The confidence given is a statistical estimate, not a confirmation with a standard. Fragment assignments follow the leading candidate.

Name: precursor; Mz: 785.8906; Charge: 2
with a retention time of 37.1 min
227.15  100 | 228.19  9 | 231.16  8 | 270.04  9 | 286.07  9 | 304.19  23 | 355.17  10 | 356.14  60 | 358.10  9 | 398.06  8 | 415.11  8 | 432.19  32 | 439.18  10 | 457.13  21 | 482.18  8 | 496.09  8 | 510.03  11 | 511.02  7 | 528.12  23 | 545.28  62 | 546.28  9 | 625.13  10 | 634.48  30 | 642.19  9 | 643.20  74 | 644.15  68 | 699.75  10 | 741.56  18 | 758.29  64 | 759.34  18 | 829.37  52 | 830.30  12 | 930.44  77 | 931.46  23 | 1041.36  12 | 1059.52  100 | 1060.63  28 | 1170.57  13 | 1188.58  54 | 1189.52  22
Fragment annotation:
286.07: b3
304.19: y2
355.17: a4
432.19: y3
545.28: y4
546.28: y4 isotope
643.20: y11^2+
699.75: y12^2+
758.29: y6
759.34: y6 isotope
829.37: y7
830.30: y7 isotope
930.44: y8
931.46: y8 isotope
1059.52: y9
1060.63: y9 isotope
1170.57: y10-H2O
1188.58: y10
1189.52: y10 isotope
Candidate peptides:
#1 GDIPEETANVLQER - very high, 99%
Theoretical neutral mass: 1569.7635 Da | Share of listed intensity explained: 61% | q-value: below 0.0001 | Protein match: Sodium, potassium, lithium and rubidium/H(+) antiporter (nhaK, O32212) | Location: 504-517 | Taxon: Bacillus subtilis | Observed mass: 1569.767 Da

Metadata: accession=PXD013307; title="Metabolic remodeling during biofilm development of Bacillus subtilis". Sample: Bacillus subtilis subsp. subtilis NCIB 3610 = ATCC 6051 = DSM 10. Sample conditions: strain: NCIB 3610; material: pellicle biofilm cells; time: 32 h. Digestion of the proteins employed trypsin. Precursor fragmentation: HCD. Fragment m/z values are accurate only to about 0.5.